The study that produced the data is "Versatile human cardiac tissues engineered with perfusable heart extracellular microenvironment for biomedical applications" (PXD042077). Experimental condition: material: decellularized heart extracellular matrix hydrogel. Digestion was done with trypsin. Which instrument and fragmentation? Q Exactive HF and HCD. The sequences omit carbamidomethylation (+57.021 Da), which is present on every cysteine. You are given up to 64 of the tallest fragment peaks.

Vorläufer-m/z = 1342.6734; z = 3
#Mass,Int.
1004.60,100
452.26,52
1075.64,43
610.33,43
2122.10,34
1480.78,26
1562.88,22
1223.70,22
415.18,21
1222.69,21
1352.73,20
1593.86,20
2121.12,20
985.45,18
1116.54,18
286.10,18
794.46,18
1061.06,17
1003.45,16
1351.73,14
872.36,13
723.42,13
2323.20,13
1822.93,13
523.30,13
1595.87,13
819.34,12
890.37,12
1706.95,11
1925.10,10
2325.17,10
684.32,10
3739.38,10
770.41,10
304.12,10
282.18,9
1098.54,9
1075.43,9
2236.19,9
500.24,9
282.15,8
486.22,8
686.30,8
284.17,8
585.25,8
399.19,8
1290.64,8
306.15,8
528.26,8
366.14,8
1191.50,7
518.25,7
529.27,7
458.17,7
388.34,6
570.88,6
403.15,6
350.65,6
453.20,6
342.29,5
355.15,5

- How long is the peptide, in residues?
  Peptide length = 38 residues.

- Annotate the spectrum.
  284.17 y2, 452.26 y4, 523.30 y5, 610.33 y6, 723.42 y7, 794.46 y8, 1004.60 y10, 1075.64 y11, 1222.69 y12, 1351.73 y13, 1480.78 y14, 1593.86 y15, 1706.95 y16, 2121.12 y20, 1061.06 y20++, 304.12 b3, 518.25 b5, 819.34 b8, 890.37 b9, 1003.45 b10, 1116.54 b11, 286.10 b3-H2O, 399.19 b4-H2O, 500.24 b5-H2O, 686.30 b7-H2O, 872.36 b9-H2O, 985.45 b10-H2O, 1098.54 b11-H2O, 282.18 int API, 306.15 int PAH, 403.15 int TGED, 415.18 int PTTD, 528.26 int PTTDL, 1223.70 y12 isotope, 1352.73 y13 isotope

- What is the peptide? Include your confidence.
  TDSLTGEDALIDCSLLSNPTTDLLEEFAPIAISAPAHK (0.99)

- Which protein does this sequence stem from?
  AP2-associated protein kinase 1 (AAK1, F1SPM8), residues 863 to 900; number of other genes with the same peptide: 9.

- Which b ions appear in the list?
  b3, b5, b8, b9, b10 and b11.

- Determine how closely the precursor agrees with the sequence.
  +3.9 ppm, based on a calculated m/z of 1342.6682.